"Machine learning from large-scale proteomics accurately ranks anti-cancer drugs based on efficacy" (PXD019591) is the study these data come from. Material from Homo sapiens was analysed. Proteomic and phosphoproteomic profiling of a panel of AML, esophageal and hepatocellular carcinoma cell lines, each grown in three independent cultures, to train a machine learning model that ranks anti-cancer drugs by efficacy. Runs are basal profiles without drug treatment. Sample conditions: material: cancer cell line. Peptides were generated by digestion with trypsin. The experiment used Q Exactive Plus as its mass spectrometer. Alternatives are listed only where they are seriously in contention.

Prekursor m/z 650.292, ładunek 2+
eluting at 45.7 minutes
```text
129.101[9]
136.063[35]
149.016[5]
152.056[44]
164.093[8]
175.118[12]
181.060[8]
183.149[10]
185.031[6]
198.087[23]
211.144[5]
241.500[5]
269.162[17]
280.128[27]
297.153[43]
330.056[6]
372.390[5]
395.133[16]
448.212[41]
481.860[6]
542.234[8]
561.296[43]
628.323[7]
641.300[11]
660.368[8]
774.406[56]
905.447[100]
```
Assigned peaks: 175.118 -> y1; 198.087 -> b2-H3PO4; 297.153 -> b3-H3PO4; 395.133 -> b3; 448.212 -> y4; 542.234 -> b5-H3PO4; 561.296 -> y5; 641.300 -> b6-H3PO4; 660.368 -> y6; 774.406 -> y7; 905.447 -> y8
Shortlist:
  S(+79.97)QVMNVIGSER, probability 0.99
Molecular formula: C49H87N16O21PS; Explained intensity: 64%; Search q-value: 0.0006; Protein match: Dedicator of cytokinesis protein 1 (DOCK1, Q14185); Position in protein: 1743-1753; Neutral mass: 1298.569 Da; Order not shown by the fragments: S1-V3, G8-E10